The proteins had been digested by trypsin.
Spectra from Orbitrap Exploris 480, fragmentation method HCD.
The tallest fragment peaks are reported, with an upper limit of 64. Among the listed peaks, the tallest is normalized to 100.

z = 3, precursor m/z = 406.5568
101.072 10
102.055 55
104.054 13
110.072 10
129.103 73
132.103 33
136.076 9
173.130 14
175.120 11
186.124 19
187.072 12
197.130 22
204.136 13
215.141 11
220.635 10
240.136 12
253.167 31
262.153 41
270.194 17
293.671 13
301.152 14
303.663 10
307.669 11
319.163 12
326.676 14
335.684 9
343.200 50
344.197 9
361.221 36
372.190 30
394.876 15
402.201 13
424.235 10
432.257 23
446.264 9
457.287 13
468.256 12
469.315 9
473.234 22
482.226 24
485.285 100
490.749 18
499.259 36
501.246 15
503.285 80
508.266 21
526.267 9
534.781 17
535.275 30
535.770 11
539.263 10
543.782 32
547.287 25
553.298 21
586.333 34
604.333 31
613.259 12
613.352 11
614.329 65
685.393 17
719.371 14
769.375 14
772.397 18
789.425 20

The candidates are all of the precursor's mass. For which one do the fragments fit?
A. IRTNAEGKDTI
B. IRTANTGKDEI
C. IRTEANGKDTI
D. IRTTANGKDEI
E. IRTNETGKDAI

Pick E, IRTNETGKDAI. The b and y ion matches total 5 for A, 4 for B, 4 for C, 4 for D and 12 for E.

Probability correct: 99%
Peak labels: immonium E (102.055), y1 (132.103), b3^2+ (186.124), b2-17 (253.167), b2 (270.194), int GKD (301.152), b5^2+ (307.669), int GKDA (372.190), int TGKD (402.201), y4 (446.264), a4 (457.287), b4-17 (468.256), b4 (485.285), b9-18^2+ (499.259), int RTNE (501.246), y5 (503.285), b9^2+ (508.266), b10-18^2+ (534.781), b10-17^2+ (535.275), b10^2+ (543.782), a5 (586.333), y6 (604.333), b5 (614.329), b7 (772.397)
Probable second peptide in the scan: ELEKATDAVSR, 3+, precursor 406.88. Ions: y1 (175.120), y2 (262.153), y3 (361.221), y4 (432.257), y5 (547.287), y7 (719.371)